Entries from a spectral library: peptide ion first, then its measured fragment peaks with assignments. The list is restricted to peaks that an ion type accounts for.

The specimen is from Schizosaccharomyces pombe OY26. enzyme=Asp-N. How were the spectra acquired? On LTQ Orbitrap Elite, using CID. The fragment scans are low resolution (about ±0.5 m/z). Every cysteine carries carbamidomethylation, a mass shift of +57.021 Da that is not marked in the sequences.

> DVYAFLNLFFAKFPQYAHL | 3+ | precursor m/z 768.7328
449.48, 45 "b4"
503.28, 41 "y4"
537.87, 47 "y9(2+)"
596.41, 41 "b5"
611.64, 237 "y10(2+)"
691.39, 40 "b6-H2O"
728.46, 148 "y6"
729.44, 56 "y6 isotope"
741.56, 50 "y12(2+)"
798.58, 150 "y13(2+)"
854.86, 109 "y14(2+)"
875.55, 67 "y7"
876.49, 39 "y7 isotope"
928.98, 999 "y15(2+)"
964.30, 386 "y16(2+)"
1083.80, 48 "b9"
1301.93, 46 "b11"
How sure: very strong, 99%

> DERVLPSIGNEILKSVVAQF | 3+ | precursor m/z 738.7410
606.26, 110 "b11(2+)"
613.37, 102 "b5"
617.68, 147 "b17(3+)"
641.34, 109 "b18(3+)"
662.64, 83 "b12(2+)"
779.39, 74 "b7-H2O"
783.22, 87 "b14(2+)"
797.31, 44 "b7"
826.78, 124 "b15(2+)"
876.34, 545 "b16(2+)"
910.64, 46 "b8"
925.84, 999 "b17(2+)"
961.33, 353 "b18(2+)"
1025.39, 222 "b19(2+)"
How sure: very strong, 99%